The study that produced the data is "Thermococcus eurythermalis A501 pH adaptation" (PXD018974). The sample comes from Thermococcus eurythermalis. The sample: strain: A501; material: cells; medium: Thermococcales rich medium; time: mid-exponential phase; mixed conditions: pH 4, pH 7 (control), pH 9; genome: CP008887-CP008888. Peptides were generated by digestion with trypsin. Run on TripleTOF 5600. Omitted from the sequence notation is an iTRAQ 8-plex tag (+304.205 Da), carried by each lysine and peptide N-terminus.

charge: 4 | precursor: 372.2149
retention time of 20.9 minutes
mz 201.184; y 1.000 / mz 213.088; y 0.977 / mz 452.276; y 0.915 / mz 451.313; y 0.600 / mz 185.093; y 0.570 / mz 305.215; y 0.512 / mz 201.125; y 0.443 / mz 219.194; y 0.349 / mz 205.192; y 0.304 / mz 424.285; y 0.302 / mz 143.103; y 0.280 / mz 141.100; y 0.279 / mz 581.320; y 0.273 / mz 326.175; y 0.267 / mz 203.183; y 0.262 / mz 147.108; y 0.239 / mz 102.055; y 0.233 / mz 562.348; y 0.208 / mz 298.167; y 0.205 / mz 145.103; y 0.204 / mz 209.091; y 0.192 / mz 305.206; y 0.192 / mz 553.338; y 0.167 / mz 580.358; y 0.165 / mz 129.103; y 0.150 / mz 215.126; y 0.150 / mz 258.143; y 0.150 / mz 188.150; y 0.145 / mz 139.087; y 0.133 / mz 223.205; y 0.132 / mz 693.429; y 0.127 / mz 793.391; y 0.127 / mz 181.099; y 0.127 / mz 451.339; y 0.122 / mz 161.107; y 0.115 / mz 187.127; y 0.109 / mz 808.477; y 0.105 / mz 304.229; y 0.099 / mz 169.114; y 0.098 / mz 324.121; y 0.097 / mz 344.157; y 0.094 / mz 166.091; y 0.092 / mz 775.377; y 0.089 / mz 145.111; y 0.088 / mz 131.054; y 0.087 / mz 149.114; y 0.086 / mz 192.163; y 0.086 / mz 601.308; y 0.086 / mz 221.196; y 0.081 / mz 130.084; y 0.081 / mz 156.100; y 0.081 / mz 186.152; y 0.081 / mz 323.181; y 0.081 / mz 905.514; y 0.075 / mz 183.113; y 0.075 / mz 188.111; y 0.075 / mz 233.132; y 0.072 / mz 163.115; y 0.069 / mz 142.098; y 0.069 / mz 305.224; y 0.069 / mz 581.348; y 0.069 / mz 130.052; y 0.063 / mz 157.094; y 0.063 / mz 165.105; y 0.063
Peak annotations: 451.313 is y1 +K, 580.358 is y2 +E, 693.429 is y3 +I, 808.477 is y4 +D, 905.514 is y5 +P, 452.276 is b1 +F, 581.320 is b2 +E, 793.391 is b4 +PD, 562.348 is y2-H2O, 775.377 is b4-H2O, 424.285 is a1, 553.338 is a2, 102.055 is E immonium, 305.206 is intact tag
Top hit: FEPDIEK
Assignment confidence: almost certain
Formula: C54[13C]14H108N14[15N]2O20 | Mass error: -2.1 ppm | Share of listed intensity explained: 28% | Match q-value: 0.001 | Protein match: A-type ATP synthase subunit A (atpA, A0A097QSG0) | Location: 558-564 | Species: Thermococcus eurythermalis | Precursor neutral mass: 1484.830 Da | Order not fixed by the main ion series: none